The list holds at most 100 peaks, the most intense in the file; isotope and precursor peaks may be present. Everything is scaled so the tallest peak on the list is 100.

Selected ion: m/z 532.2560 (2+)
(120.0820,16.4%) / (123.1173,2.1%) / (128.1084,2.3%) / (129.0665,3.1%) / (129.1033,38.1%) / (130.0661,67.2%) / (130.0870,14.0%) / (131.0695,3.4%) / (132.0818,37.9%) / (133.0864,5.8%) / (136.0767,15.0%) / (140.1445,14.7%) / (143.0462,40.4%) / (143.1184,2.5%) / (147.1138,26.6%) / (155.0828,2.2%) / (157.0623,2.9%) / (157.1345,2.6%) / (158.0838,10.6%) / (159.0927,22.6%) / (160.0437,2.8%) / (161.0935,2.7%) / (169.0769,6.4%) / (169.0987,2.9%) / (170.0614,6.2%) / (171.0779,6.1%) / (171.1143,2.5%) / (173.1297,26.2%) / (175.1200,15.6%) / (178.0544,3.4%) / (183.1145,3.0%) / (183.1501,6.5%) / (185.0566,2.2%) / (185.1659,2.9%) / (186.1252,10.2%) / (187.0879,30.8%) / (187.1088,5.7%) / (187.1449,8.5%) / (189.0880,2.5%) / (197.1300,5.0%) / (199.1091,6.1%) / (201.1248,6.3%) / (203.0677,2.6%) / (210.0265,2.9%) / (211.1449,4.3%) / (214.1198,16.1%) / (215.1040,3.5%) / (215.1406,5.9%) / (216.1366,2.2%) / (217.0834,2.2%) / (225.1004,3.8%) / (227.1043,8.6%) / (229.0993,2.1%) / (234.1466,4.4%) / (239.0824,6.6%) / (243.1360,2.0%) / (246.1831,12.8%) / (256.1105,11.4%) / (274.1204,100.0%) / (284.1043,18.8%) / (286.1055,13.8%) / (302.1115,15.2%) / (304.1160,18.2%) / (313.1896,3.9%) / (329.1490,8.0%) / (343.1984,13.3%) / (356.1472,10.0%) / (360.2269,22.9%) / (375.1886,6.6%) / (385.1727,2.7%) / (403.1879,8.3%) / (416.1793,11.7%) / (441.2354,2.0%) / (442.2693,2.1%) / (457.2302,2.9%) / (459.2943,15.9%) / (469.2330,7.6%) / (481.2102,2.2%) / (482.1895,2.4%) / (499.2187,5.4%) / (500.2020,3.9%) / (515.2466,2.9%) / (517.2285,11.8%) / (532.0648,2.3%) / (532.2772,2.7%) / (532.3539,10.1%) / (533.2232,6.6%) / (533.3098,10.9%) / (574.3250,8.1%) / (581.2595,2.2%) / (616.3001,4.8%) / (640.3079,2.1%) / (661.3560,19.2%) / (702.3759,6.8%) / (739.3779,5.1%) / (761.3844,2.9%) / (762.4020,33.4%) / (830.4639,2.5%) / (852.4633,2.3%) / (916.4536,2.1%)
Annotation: y1-18 (129.1033), y1-17 (130.0870), y1 (147.1138), immonium W (159.0927), y2 (246.1831), a2 (274.1204), b2-18 (284.1043), internal TSD-18 (286.1055), b2 (302.1115), internal TSD (304.1160), internal VNV (313.1896), internal DVN (329.1490), y3-17 (343.1984), y3 (360.2269), internal TSDV (403.1879), internal SDVN (416.1793), y4-17 (442.2693), y4 (459.2943), y5 (574.3250), y6 (661.3560), y7 (762.4020)
Candidate peptides:
  DWTSDVNVK (prob. 0.99)
Formula: C46H70N12O17 | Monoisotopic mass: 1062.4982 Da | Intensity explained: 42% | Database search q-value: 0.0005 | Protein match: 182 kDa tankyrase-1-binding protein (TNKS1BP1, Q9C0C2) | Residues: 1226-1234 | Organism: Homo sapiens | Observed mass: 1062.497 Da

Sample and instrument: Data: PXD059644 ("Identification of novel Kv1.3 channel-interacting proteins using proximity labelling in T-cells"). organism=Homo sapiens. Proximity-labelling proteomics to find proteins interacting with the Kv1.3 potassium channel in Jurkat T cells. TurboID was fused to the N or C terminus of Kv1.3, or to a C-terminal fusion lacking the PDZ-binding motif, and stably expressed. Biotinylated proteins (streptavidin pull-down) and whole-cell proteomes were compared with untransduced control cells (n=3 per group). Conditions of this sample: strain: Jurkat clone E6-1; material: cells; medium: RPMI-1640 with 10% FBS. The peptides result from digestion with trypsin. Recorded on Q Exactive. The peak lists were processed by MaxQuant, which moves fragments of known charge to their 1+ m/z.